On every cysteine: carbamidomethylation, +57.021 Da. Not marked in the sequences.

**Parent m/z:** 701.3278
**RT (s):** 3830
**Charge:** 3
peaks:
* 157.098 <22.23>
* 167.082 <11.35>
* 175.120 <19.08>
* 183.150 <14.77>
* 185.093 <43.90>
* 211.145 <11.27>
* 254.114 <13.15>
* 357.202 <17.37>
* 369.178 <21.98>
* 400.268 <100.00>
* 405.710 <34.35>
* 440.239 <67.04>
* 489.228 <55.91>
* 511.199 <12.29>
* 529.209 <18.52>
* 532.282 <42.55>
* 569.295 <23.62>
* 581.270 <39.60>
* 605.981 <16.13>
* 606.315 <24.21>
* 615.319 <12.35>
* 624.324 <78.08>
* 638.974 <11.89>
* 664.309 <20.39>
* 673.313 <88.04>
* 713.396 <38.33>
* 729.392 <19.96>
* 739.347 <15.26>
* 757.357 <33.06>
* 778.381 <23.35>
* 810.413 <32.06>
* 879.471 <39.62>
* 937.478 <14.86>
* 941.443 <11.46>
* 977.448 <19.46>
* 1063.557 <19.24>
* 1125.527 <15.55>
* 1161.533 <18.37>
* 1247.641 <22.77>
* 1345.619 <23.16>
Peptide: MGPSSSPIPSPSPS[+79.9663]PTDPKR, high, 90%
Chemical formula: C86H141N24O33PS | Precursor error: +3.1 ppm | Protein: Protein kinase C gamma type (PRKCG, P05129) | Protein positions: 317-336 | Taxon: Homo sapiens
Explained peaks:
m/z 157.098: int. PS-CO
m/z 167.082: int. PS-H2O
m/z 175.120: y1
m/z 183.150: int. PI-CO
m/z 185.093: int. PS
m/z 211.145: int. PI
m/z 357.202: y6++
m/z 369.178: int. PSPS
m/z 400.268: y3
m/z 440.239: y8-H3PO4++
m/z 489.228: y8++
m/z 529.209: b6-H2O
m/z 532.282: y10-H3PO4++
m/z 569.295: int. PSSSPI
m/z 581.270: y10++
m/z 624.324: y12-H3PO4++
m/z 664.309: y12-H2O++
m/z 673.313: y12++
m/z 713.396: y6
m/z 729.392: y14-H3PO4++
m/z 739.347: b8-H2O
m/z 757.357: b8
m/z 778.381: y14++
m/z 879.471: y8-H3PO4
m/z 941.443: b10
m/z 977.448: y8
m/z 1063.557: y10-H3PO4
m/z 1125.527: b12
m/z 1161.533: y10
m/z 1247.641: y12-H3PO4
m/z 1345.619: y12

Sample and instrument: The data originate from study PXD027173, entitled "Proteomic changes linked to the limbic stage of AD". This one is from Homo sapiens. Digestion enzyme: trypsin. Which instrument and fragmentation? Q Exactive HF and HCD.